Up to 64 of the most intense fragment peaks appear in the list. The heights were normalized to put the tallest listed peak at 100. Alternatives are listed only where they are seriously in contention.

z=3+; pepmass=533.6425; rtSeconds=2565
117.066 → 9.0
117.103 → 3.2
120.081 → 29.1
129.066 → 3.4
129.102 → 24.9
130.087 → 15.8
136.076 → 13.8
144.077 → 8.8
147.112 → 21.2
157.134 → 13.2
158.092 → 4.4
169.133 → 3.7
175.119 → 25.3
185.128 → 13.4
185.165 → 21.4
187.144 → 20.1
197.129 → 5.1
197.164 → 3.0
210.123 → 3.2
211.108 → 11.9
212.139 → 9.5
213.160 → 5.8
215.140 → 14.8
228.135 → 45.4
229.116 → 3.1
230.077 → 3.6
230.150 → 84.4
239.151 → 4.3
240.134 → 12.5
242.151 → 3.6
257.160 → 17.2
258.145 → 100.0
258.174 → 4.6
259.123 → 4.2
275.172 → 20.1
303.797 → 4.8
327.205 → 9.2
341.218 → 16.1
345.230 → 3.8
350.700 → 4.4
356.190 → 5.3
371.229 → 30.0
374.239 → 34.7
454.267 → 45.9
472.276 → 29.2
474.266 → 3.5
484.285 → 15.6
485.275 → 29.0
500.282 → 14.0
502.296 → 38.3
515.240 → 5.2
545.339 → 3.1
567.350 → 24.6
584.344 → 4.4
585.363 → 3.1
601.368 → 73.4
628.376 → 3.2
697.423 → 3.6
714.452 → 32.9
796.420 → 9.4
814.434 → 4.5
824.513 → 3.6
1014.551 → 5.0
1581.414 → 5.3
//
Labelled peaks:
* 147.11 = y1 +K
* 275.17 = y2 +Q
* 374.24 = y3 +V
* 502.30 = y4 +Q
* 601.37 = y5 +V
* 714.45 = y6 +L
* 1014.55 = y10
* 258.15 = b2 +(cam)-SI
* 371.23 = b3 +I
* 472.28 = b4 +T
* 585.36 = b5 +L
* 814.43 = b8 +DGG
* 129.10 = y1-H2O
* 130.09 = y1-NH3
* 257.16 = y2-H2O
* 484.29 = y4-H2O
* 485.28 = y4-NH3
* 584.34 = y5-NH3
* 697.42 = y6-NH3
* 240.13 = b2-H2O
* 454.27 = b4-H2O
* 567.35 = b5-H2O
* 796.42 = b8-H2O
* 117.07 = a1
* 230.15 = a2
* 129.07 = int(GA)
* 157.13 = int(AL-CO)
* 185.13 = int(AL)
* 185.17 = int(LV-CO)
* 187.14 = int(IT-CO)
* 197.13 = int(IT-H2O)
* 213.16 = int(LV)
* 215.14 = int(IT)
* 228.14 = int(VQ)
* 229.12 = int(LD)
* 230.08 = int(DGG)
* 242.15 = int(GAL)
* 327.21 = int(VQV)
* 341.22 = int(LVQ)
* 356.19 = int(QVQ)
Likeliest peptide: (cam)-SIITLDGGALVQVQK
Certainty: likely, 75%
Could also be: none close
Precursor neutral mass: 1597.906 Da

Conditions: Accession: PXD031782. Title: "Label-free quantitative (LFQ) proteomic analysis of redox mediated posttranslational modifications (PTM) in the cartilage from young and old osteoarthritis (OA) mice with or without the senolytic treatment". Taxon: Mus musculus. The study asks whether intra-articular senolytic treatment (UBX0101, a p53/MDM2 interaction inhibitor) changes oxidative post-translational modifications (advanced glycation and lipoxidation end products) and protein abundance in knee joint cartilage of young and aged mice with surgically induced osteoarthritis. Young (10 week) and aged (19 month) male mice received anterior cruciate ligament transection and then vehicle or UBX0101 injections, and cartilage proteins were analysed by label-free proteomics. The sample: strain: C57BL/6; material: knee joint cartilage; health: osteoarthritis (anterior cruciate ligament transection). Cleaved with trypsin. For these measurements the instrument was Q Exactive HF.